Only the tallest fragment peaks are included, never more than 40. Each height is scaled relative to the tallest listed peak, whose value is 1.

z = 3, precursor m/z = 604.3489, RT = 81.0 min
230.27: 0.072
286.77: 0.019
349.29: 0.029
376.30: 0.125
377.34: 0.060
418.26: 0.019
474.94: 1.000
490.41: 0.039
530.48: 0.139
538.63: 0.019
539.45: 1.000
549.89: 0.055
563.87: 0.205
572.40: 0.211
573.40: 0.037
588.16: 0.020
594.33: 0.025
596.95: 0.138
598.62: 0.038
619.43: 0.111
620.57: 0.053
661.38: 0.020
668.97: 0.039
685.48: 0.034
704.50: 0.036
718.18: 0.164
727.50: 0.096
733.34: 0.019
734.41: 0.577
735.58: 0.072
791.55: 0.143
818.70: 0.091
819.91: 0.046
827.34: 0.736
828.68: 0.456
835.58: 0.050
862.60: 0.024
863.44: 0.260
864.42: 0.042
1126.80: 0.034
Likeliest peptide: none found
Precursor neutral mass: 1810.025 Da

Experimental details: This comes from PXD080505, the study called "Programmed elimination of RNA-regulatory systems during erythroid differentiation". Species in the dataset: Homo sapiens and Mus musculus. Enzyme used for proteolysis: trypsin. Dissociation method: CID. Low-resolution MS/MS; allow 0.5 m/z on fragment masses.